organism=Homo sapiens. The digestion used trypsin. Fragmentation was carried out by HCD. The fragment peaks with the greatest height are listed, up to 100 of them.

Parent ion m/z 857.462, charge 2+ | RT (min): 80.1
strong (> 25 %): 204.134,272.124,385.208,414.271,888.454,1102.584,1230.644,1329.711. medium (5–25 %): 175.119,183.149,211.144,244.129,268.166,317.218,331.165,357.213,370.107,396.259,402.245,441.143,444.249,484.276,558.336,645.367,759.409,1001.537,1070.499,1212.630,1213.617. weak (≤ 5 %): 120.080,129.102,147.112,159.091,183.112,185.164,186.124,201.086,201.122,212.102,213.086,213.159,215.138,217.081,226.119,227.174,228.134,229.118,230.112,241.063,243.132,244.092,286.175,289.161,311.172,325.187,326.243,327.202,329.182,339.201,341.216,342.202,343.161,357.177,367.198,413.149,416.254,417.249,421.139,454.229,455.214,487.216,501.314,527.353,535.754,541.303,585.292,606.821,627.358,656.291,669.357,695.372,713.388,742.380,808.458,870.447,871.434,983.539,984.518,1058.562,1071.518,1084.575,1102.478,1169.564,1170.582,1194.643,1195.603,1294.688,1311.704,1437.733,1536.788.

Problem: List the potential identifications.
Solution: (carb)-DLLVQTLENSGVLNR
Chance of being right: 0.99

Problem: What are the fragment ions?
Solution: y(1)+ (175.119) | int(LV-CO) (185.164) | int(QT-H2O) (212.102) | int(LV) (213.159) | int(TL) (215.138) | int(LL) (227.174) | int(VQ) (228.134) | int(QT) (230.112) | int(LE) (243.132) | int(EN) (244.092) | a(2)+ (244.129) | b(2)+ (272.124) | y(2)+ (289.161) | int(VQT-H2O) (311.172) | int(LLV) (326.243) | int(VLN) (327.202) | int(VQT) (329.182) | int(LVQ) (341.216) | int(LEN) (357.177) | a(3)+ (357.213) | b(3)-H2O+ (367.198) | b(3)+ (385.208) | y(3)+ (402.245) | b(4)+ (484.276) | y(4)+ (501.314) | y(5)+ (558.336) | y(11)-H2O++ (606.821) | y(6)-H2O+ (627.358) | y(6)+ (645.367) | b(6)-H2O+ (695.372) | b(6)+ (713.388) | y(7)-NH3+ (742.380) | y(7)+ (759.409) | b(7)-H2O+ (808.458) | y(8)-H2O+ (870.447) | y(8)-NH3+ (871.434) | y(8)+ (888.454) | y(9)-NH3+ (984.518) | y(9)+ (1001.537) | y(10)-H2O+ (1084.575) | y(10)+ (1102.584) | b(11)-H2O+ (1195.603) | y(11)-H2O+ (1212.630) | y(11)+ (1230.644) | y(12)-H2O+ (1311.704) | y(12)+ (1329.711)

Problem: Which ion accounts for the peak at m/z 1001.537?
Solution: That's y(9)+ at m/z 1001.537, in other words the last 9 residues (LENSGVLNR), charge 1+.